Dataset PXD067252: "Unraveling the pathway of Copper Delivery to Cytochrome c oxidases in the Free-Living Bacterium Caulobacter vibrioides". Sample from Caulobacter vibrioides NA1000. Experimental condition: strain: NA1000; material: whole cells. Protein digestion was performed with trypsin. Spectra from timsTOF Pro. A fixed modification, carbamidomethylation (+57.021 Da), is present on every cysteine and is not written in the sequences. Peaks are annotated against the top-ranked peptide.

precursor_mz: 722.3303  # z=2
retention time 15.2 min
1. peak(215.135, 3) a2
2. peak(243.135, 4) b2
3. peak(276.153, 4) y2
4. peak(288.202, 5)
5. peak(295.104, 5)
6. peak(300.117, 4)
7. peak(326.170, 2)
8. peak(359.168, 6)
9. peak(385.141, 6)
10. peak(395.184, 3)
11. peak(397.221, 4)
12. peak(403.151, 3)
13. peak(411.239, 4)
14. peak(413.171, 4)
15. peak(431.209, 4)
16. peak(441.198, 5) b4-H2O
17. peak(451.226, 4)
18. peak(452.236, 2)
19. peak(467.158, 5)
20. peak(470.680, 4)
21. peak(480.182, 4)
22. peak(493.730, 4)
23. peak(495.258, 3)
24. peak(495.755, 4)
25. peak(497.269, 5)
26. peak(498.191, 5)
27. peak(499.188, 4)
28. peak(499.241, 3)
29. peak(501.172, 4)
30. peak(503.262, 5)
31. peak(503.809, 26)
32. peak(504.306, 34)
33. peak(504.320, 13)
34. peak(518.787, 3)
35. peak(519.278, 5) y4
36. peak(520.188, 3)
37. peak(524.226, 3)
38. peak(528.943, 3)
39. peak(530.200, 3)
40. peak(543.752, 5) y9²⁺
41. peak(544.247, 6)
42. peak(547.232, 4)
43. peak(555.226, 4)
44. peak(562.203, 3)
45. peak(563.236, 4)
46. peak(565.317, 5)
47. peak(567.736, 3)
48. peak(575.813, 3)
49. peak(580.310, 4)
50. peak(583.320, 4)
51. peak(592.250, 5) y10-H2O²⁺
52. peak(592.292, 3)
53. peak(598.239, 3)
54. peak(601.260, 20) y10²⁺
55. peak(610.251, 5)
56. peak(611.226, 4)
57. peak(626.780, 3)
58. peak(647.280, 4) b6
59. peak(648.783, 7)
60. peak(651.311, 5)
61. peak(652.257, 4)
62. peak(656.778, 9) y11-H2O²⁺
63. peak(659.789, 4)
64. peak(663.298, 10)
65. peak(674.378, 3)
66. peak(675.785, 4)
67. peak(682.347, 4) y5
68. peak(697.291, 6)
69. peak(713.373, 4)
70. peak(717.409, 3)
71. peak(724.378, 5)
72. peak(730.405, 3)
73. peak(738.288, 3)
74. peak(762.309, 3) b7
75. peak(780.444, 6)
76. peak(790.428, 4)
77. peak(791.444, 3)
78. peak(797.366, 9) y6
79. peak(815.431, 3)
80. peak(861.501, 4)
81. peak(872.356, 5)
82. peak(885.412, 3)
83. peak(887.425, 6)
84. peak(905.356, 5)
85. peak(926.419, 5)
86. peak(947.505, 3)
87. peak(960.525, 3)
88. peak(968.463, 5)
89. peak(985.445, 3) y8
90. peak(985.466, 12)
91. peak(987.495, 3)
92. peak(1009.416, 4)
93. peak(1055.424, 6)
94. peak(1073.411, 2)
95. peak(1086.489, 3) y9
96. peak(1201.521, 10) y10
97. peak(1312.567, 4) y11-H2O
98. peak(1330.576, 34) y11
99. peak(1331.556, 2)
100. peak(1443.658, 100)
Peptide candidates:
- IEDTTSDYDKEK (prob. 99%)
Precursor error: +3.3 ppm; Matched intensity: 21%; Bonds covered: 8 of 11; Protein: Chaperonin GroEL (groEL, B8H163); Protein positions: 353-364; Species: Caulobacter vibrioides; Peptide ends: one end was not made by the enzyme